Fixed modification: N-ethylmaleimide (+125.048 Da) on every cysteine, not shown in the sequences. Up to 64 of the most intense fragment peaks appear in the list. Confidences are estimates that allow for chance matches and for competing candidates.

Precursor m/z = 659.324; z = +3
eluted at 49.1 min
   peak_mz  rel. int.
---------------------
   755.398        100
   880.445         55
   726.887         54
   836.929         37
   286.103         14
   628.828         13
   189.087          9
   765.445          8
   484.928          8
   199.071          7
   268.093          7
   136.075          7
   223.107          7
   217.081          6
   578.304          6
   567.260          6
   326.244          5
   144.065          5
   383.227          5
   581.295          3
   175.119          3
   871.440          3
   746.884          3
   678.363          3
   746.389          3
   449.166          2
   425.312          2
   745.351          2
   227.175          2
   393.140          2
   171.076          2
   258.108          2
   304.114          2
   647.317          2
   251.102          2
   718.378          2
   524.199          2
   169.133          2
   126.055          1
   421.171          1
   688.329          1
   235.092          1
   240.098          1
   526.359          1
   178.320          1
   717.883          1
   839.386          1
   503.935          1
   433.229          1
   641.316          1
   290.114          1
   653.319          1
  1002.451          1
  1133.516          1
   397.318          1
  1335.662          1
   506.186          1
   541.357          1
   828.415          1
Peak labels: 175.119: y1; 541.357: y4; 765.445: y6; 383.227: y6++; 578.304: y10++; 628.828: y11++; 678.363: y12++; 726.887: y13++; 755.398: y14++; 836.929: y15++; 880.445: y16++; 217.081: b2; 304.114: b3; 524.199: b5; 717.883: y13-H2O++; 718.378: y13-NH3++; 746.389: y14-H2O++; 746.884: y14-NH3++; 828.415: y15-NH3++; 871.440: y16-H2O++; 199.071: b2-H2O; 286.103: b3-H2O; 449.166: b4-H2O; 506.186: b5-H2O; 189.087: a2; 653.319: precursor-H2O+++; 223.107: SY-CO internal; 251.102: SY internal; 421.171: FADS internal; 136.075: Imm-Y
Rank 1: DTSYGPVTGFADSHPLRR (0.99)
Formula: C86H130N26O28
Bonds covered: 10 of 17
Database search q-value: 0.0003
Observed mass: 1974.950 Da
Stretches of unproven order: D1-T2, G9-D12, S13-H14, P15-R17

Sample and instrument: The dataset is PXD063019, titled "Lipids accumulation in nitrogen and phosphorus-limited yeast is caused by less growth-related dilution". Organisms in this study: Yarrowia lipolytica and Rhodotorula toruloides. The sample: strain: IFO0880; material: cells; method: label-free data-dependent acquisition, Orbitrap Fusion Lumos. Enzyme: trypsin. Fragmentation type: HCD.